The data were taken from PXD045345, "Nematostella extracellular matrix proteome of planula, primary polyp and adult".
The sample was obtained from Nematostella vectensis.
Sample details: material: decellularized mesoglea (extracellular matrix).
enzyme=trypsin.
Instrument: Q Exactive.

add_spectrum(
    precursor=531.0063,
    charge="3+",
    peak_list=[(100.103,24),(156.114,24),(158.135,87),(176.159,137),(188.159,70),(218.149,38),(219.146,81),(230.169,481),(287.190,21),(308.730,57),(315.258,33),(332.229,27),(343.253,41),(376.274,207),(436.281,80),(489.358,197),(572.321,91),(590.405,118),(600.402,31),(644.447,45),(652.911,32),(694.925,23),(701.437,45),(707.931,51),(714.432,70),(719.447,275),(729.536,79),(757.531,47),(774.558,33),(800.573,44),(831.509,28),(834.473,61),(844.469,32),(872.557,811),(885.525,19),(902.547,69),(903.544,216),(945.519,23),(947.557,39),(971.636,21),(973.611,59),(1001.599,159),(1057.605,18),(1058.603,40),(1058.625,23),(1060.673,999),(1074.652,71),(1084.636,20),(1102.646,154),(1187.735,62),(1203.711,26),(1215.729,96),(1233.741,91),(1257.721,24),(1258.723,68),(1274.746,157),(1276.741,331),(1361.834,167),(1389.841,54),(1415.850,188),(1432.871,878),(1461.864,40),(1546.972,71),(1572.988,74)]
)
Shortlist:
1. (tmt)-GK(tmt)LDETLK(tmt), 99%
Theoretical neutral mass: 1589.9961 Da
Error: +0.6 ppm
Matched intensity: 40%
Bonds covered: 7 of 7
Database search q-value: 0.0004
Source protein: Spectrin beta chain (NEMVEDRAFT_v1g165235, A7S1C0)
Annotation:
376.27 y1 +K(tmt)
489.36 y2 +L
590.41 y3 +T
719.45 y4 +E
834.47 y5 +D
947.56 y6 +L
652.91 y7++ +K(tmt)
287.19 b1 +(tmt)-G
644.45 b2 +K(tmt)
757.53 b3 +L
872.56 b4 +D
1001.60 b5 +E
1102.65 b6 +T
1215.73 b7 +L
701.44 y4-H2O
1084.64 b6-H2O
729.54 a3
973.61 a5
1074.65 a6
1187.74 a7
230.17 cleaved tag